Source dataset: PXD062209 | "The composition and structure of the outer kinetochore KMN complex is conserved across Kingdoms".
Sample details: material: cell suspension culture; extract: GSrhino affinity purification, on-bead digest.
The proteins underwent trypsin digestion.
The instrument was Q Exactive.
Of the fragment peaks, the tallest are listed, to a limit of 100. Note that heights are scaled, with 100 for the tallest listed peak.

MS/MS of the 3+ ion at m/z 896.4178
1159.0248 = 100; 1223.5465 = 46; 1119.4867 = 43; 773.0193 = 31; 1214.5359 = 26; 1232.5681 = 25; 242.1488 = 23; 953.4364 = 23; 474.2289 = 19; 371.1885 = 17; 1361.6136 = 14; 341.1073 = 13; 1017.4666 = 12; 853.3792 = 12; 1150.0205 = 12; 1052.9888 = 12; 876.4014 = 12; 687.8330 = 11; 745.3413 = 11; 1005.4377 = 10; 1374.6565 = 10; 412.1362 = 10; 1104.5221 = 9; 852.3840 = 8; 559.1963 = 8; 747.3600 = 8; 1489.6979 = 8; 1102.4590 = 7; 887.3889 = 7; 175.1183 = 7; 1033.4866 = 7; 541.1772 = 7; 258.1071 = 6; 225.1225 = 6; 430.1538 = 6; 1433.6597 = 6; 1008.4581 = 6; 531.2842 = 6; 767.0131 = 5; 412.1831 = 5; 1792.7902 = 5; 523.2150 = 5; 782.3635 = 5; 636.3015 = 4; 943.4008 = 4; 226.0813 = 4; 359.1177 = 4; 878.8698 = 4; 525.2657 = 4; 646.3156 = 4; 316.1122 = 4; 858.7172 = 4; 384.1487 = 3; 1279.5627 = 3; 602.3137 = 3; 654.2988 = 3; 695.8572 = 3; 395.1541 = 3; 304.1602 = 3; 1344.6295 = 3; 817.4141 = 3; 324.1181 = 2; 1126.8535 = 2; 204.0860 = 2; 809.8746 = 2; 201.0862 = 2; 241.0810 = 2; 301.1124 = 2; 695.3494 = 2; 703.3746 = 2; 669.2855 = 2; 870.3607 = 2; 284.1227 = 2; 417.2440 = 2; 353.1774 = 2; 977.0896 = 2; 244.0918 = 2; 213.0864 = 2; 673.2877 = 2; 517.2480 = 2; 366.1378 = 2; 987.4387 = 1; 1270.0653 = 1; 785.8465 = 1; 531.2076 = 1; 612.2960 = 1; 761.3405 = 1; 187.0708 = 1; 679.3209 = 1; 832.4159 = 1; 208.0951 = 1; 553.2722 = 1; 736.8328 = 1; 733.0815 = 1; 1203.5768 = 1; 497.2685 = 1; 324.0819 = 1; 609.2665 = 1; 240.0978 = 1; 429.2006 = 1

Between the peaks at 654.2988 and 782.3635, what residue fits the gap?
The step is 128.0647; glutamine (Q) has residue mass 128.0586 and matches it.

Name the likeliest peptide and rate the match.
  IQEPDAQISSEN[+0.9840]GNVASENTKPSDR | secure

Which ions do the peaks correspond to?
175.1183 is y1; 187.0708 is internal-DA; 213.0864 is internal-PD; 225.1225 is b2-NH3; 226.0813 is internal-EN-H2O; 240.0978 is internal-QE-H2O; 242.1488 is b2; 244.0918 is internal-EN; 258.1071 is internal-QE; 284.1227 is internal-PDA; 353.1774 is b3-H2O; 371.1885 is b3; 412.1831 is internal-PDAQ; 474.2289 is y4; 517.2480 is y9²⁺; 525.2657 is internal-PDAQI; 602.3137 is y5; 612.2960 is internal-PDAQIS; 636.3015 is b6-H2O; 654.2988 is b6; 679.3209 is y13-NH3²⁺; 687.8330 is y13²⁺; 703.3746 is y6; 736.8328 is y14-NH3²⁺; 745.3413 is y14²⁺; 773.0193 is y22³⁺; 782.3635 is b7; 809.8746 is y15²⁺; 817.4141 is y7; 853.3792 is y16²⁺; 858.7172 is y24³⁺; 953.4364 is y18²⁺; 1008.4581 is y19-H2O²⁺; 1017.4666 is y19²⁺; 1033.4866 is y9; 1052.9888 is y20²⁺; 1104.5221 is y10; 1150.0205 is y22-H2O²⁺; 1159.0248 is y22²⁺; 1203.5768 is y11; 1214.5359 is y23-H2O²⁺; 1223.5465 is y23²⁺; 1374.6565 is y13; 1489.6979 is y14; 1792.7902 is y17